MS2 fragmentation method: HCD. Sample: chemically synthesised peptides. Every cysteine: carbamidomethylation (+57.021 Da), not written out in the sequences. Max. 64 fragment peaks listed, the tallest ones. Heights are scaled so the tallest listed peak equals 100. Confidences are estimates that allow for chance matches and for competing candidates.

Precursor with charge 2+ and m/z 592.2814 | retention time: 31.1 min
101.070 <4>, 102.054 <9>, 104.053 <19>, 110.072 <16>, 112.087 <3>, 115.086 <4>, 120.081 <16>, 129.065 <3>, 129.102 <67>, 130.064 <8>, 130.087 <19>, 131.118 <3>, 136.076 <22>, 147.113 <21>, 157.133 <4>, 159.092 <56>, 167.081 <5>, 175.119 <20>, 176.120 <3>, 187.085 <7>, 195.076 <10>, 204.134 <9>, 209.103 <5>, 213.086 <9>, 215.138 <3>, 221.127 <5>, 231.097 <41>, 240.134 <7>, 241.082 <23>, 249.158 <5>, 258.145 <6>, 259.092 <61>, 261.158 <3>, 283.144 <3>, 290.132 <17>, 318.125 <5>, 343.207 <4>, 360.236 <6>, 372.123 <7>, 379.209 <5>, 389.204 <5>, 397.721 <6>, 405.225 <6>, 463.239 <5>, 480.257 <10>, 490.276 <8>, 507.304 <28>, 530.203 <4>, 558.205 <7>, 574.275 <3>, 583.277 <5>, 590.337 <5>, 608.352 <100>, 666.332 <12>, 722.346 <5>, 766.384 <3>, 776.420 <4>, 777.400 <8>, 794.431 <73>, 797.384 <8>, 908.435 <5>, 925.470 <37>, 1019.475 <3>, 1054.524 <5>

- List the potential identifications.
  EEMWTFRGK (99%)

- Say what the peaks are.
  y(1) = 147.113, y(2) = 204.134, y(3) = 360.236, y(4) = 507.304, y(5) = 608.352, y(6) = 794.431, y(6)^2 = 397.721, y(7) = 925.470, y(7)^2 = 463.239, b(2) = 259.092, y(1)-H2O = 129.102, y(1)-NH3 = 130.087, y(3)-NH3 = 343.207, y(4)-NH3 = 490.276, y(5)-H2O = 590.337, y(6)-H2O = 776.420, y(6)-NH3 = 777.400, y(6)-NH3^2 = 389.204, b(2)-H2O = 241.082, b(3)-H2O = 372.123, b(4)-H2O = 558.205, a(1) = 102.054, a(2) = 231.097, precursor-H2O^2 = 583.277, internal-MW-CO = 290.132, internal-MW = 318.125, internal-TFR = 405.225, imm. M = 104.053, imm. R-NH3 = 112.087, imm. F = 120.081, imm. W = 159.092

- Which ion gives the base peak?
  m/z 608.352: y(5), the last 5 residues (TFRGK), charge 1+.